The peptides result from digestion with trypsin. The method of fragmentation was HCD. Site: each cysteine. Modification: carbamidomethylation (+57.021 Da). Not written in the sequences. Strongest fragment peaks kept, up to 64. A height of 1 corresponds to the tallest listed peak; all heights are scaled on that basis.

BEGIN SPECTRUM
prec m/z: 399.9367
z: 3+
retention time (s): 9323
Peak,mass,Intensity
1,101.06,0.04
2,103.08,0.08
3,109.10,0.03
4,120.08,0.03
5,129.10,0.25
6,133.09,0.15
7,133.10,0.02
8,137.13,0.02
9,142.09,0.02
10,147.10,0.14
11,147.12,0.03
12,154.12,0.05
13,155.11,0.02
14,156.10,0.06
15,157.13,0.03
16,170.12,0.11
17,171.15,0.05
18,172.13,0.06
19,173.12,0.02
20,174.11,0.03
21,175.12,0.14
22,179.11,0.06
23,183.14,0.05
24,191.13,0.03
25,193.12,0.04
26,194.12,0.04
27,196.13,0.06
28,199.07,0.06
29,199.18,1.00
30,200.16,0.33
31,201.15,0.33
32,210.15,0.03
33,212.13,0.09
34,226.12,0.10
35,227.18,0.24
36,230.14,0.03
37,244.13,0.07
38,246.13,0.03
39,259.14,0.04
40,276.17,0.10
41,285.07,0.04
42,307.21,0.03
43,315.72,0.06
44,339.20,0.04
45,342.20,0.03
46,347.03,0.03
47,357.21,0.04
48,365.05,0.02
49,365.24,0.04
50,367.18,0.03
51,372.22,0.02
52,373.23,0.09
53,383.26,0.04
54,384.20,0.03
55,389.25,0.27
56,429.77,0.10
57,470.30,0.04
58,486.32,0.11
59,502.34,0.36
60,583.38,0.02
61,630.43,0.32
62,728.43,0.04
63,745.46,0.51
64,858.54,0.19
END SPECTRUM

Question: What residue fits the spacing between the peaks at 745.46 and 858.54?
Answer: gap=113.08; residue=leucine or isoleucine (L/I); residue mass=113.08

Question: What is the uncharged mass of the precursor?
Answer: 1196.788 Da, obtained as 3 × (m/z − 1.00728).

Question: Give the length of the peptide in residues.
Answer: Peptide length = 10 residues.

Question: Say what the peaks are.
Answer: 175.12 is y1 +R | 276.17 is y2 +T | 389.25 is y3 +L | 502.34 is y4 +L | 630.43 is y5 +K | 315.72 is y5++ | 745.46 is y6 +D | 373.23 is y6++ | 858.54 is y7 +L | 429.77 is y7++ | 486.32 is y8++ +L | 227.18 is b2 +LI | 259.14 is y2-NH3 | 372.22 is y3-NH3 | 307.21 is y5-NH3++ | 728.43 is y6-NH3 | 199.18 is a2 | 244.13 is internal DK | 342.20 is internal LLD | 357.21 is internal LDK | 470.30 is internal LLDK

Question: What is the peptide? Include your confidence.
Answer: LILLDKLLTR - 0.99

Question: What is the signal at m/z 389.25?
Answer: m/z 389.25 is due to y3, that is, the last 3 residues (LTR), charge 1+.

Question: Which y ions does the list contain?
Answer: y1, y2, y3, y4, y5, y6, y7 and y8.